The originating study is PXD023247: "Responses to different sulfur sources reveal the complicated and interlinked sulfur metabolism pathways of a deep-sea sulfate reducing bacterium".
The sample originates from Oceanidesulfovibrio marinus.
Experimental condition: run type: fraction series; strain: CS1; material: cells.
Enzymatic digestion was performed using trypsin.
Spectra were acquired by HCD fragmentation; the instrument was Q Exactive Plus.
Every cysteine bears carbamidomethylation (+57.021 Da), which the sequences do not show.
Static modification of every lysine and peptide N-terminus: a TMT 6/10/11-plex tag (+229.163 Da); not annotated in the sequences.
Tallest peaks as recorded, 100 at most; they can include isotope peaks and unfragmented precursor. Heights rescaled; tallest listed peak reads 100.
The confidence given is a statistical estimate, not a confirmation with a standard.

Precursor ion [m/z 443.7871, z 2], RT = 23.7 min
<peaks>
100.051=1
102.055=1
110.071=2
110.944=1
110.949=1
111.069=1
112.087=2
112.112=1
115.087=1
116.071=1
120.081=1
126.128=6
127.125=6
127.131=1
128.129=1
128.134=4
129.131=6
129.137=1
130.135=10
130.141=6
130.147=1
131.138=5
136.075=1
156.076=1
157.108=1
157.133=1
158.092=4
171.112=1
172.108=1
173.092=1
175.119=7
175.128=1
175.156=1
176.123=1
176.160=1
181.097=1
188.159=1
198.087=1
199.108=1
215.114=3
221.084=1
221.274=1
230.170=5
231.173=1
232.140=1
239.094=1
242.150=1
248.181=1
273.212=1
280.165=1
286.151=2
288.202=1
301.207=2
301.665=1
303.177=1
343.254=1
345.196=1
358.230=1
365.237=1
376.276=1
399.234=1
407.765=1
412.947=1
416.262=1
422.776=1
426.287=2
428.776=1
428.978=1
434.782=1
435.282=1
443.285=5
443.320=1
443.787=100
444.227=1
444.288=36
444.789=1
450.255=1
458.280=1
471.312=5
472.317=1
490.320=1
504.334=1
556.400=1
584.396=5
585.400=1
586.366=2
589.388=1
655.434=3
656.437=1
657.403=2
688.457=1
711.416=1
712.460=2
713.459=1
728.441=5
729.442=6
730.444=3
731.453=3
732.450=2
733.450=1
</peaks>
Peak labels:
  112.087 immonium R-NH3
  126.128 tag reporter
  127.125 tag reporter
  127.131 tag reporter
  128.129 tag reporter
  128.134 tag reporter
  129.131 tag reporter
  129.137 tag reporter
  130.135 tag reporter
  130.141 tag reporter
  130.147 tag reporter
  131.138 tag reporter
  157.108 y1-H2O
  158.092 y1-NH3
  171.112 internal GL
  175.119 y1
  176.123 y1 M+1
  215.114 y2-NH3
  230.170 cleaved tag
  231.173 cleaved tag M+1
  232.140 y2
  242.150 internal LAG
  273.212 a1
  286.151 y3-NH3
  301.207 b1
  303.177 y3
  358.230 b2
  399.234 y4-NH3
  416.262 y4
  434.782 prec-H2O^2
  435.282 prec-H2O^2 M+1
  443.787 prec^2
  444.288 prec^2 M+1
  444.789 prec^2 M+2
  471.312 b3
  472.317 b3 M+1
  556.400 a4
  584.396 b4
  585.400 b4 M+1
  586.366 y6
  655.434 b5
  656.437 b5 M+1
  712.460 b6
  713.459 b6 M+1
ID: AGLLAGR [0.98]
Elemental formula: C36[13C]4H72N11[15N]O10; Theoretical neutral mass: 885.5599 Da; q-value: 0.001; Measured neutral mass: 885.560 Da; Order not shown by the fragments: none